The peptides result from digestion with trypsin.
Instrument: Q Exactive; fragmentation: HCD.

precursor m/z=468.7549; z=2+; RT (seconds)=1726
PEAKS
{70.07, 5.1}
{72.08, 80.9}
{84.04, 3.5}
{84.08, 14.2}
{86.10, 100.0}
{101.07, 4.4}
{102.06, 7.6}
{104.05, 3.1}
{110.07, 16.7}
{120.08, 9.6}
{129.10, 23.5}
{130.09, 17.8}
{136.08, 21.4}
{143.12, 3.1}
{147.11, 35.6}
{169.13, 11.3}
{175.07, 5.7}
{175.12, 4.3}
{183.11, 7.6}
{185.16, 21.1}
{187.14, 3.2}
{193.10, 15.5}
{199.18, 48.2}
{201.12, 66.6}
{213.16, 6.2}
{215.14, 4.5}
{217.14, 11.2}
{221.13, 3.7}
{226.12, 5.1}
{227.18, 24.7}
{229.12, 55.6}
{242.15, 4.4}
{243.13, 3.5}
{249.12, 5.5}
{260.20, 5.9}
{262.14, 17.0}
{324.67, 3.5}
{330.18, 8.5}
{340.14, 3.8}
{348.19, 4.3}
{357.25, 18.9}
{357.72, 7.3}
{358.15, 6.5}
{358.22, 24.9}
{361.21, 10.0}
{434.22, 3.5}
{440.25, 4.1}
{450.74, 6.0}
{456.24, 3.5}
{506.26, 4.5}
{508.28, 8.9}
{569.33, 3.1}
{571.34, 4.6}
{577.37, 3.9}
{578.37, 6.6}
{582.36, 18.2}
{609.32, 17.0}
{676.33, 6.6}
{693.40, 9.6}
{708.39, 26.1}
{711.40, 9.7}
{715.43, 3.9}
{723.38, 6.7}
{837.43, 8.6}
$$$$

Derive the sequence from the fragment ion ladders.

Precursor record: m/z 468.7549 | charge 2+ | neutral mass 935.495 Da.

In the y series, reading runs from the C-terminus and begins at water plus a proton (19.018):
y1 147.11: +128.09 = K
y2 262.14: +115.03 = D
y3 361.21: +99.07 = V
y4 508.28: +147.07 = F
y5 609.32: +101.04 = T
y6 708.39: +99.07 = V
y7 837.43: +129.04 = E
From: last y ion; to: whole peptide (MH+); difference: 99.07 = V

The match is the peptide VEVTFVDK. Its calculated mass is 935.496 Da.

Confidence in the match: almost certain
Fragment assignments: 72.08: imm. V, 84.04: imm. E-H2O, 84.08: imm. K-NH3, 102.06: imm. E, 120.08: imm. F, 129.10: y1-H2O, 130.09: y1-NH3, 147.11: y1, 201.12: a2, 229.12: b2, 262.14: y2, 330.18: internal-VTF-H2O, 348.19: internal-VTF, 361.21: y3, 508.28: y4, 609.32: y5, 708.39: y6, 837.43: y7